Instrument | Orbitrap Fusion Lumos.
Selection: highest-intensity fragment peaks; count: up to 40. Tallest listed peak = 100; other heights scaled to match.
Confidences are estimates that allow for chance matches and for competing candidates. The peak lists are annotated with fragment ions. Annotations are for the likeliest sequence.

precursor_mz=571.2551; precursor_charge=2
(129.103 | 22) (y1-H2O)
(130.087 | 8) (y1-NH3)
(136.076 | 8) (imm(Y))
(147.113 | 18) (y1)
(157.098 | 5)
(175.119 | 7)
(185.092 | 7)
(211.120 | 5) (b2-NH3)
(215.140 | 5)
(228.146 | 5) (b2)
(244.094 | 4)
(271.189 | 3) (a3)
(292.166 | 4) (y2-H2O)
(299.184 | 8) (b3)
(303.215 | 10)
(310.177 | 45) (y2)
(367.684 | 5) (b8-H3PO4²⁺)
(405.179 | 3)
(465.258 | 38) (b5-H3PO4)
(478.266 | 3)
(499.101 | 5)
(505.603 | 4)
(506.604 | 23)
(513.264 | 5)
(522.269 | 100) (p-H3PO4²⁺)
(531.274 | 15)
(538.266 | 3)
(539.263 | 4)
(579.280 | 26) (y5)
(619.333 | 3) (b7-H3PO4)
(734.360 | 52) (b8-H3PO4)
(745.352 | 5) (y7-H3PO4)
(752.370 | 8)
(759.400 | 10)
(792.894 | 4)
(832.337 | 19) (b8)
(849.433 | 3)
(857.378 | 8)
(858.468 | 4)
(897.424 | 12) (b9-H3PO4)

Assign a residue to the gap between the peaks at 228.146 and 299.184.
Peak-to-peak difference 71.038; matches alanine (A), residue mass 71.037.

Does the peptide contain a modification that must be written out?
Yes. On the peptide: phosphorylation on S5.

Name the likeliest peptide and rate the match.
ARAPS(+79.97)PGDYK
Confidence: confident

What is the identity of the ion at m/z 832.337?
m/z 832.337 is due to b8, that is, the first 8 residues (ARAPSPGD), charge 1+.

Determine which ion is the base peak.
m/z 522.269 is due to p-H3PO4²⁺, that is, the whole peptide after loss of phosphoric acid.

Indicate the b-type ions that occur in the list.
b2, b3 and b8.

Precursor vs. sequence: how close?
Calculated m/z: 571.2555; error: -0.7 ppm.